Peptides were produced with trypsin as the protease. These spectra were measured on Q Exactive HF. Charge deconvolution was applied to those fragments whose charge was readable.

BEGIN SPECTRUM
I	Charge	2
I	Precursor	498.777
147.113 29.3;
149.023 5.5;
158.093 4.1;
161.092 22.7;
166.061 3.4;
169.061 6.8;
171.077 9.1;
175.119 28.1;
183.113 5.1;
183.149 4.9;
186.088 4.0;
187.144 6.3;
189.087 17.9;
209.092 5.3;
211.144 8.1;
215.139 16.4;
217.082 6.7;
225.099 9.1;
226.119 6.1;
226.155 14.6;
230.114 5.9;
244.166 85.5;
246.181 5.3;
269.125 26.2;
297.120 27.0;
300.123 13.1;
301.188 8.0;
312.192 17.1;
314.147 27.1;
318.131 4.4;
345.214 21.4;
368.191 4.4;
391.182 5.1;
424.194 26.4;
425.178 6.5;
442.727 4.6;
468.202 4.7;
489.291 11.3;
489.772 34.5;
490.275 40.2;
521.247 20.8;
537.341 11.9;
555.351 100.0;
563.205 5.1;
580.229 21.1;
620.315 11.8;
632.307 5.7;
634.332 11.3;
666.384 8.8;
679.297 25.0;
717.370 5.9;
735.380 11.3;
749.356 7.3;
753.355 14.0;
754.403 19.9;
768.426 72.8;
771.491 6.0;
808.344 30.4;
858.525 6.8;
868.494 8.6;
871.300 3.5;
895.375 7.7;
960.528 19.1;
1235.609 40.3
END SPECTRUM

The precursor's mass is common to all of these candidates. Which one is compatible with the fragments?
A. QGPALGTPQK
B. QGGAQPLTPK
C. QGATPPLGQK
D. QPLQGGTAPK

Choice B (QGGAQPLTPK).

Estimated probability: 0.99
Fragment ions: 147.113 [y1], 158.093 [a2], 169.061 [b2-NH3], 183.149 [PL-CO internal], 186.088 [b2], 187.144 [LT-CO internal], 211.144 [PL internal], 215.139 [LT internal], 225.099 [b3-H2O], 226.119 [QP internal], 226.155 [y2-H2O], 244.166 [y2], 297.120 [b4-NH3], 312.192 [PLT internal], 314.147 [b4], 345.214 [y3], 424.194 [b5-H2O], 425.178 [b5-NH3], 489.772 [precursor-H2O^2], 490.275 [precursor-H2O^2 iso1], 521.247 [b6-H2O], 537.341 [y5-H2O], 555.351 [y5], 634.332 [b7-H2O], 666.384 [y6-NH3], 735.380 [b8-H2O], 868.494 [y9]